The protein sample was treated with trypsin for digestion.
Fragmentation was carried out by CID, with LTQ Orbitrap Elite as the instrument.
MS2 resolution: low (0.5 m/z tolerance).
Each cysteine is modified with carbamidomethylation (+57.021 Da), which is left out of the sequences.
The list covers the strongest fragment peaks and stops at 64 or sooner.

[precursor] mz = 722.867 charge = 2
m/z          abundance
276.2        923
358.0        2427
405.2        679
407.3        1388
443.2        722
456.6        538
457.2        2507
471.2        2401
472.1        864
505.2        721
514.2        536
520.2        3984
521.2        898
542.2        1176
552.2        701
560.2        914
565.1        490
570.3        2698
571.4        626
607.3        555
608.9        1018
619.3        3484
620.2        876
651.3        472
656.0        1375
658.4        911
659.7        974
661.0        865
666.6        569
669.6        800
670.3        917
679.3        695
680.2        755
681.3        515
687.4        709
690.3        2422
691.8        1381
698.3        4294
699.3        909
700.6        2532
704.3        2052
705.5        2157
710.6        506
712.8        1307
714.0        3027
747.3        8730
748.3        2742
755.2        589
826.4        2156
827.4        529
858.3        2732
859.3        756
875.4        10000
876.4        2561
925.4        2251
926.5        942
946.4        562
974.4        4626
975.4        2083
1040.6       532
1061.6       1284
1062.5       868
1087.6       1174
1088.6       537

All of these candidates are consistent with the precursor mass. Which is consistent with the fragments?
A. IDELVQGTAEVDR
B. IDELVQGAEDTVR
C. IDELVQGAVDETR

Pick C, IDELVQGAVDETR.

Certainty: 99%
Annotated peaks: 875.4 [y8] | 747.3 [y7] | 974.4 [y9] | 698.3 [b6] | 520.2 [y4] | 619.3 [y5] | 714.0 [precursor-H2O^2+] | 748.3 [y7 13C] | 858.3 [y8-NH3] | 570.3 [b5] | 876.4 [y8 13C] | 358.0 [b3] | 690.3 [y6] | 471.2 [b4] | 925.4 [b9] | 826.4 [b8] | 975.4 [y9 13C] | 542.2 [a5] | 1087.6 [y10] | 608.9 [y11^2+] | 926.5 [b9 13C] | 276.2 [y2] | 670.3 [a6] | 699.3 [b6 13C] | 521.2 [y4 13C] | 620.2 [y5 13C] | 472.1 [b4 13C] | 859.3 [y8-NH3 13C] | 680.2 [b6-H2O] | 443.2 [a4] | 552.2 [b5-H2O] | 405.2 [y3] | 571.4 [b5 13C] | 755.2 [b7] | 1088.6 [y10 13C] | 827.4 [b8 13C]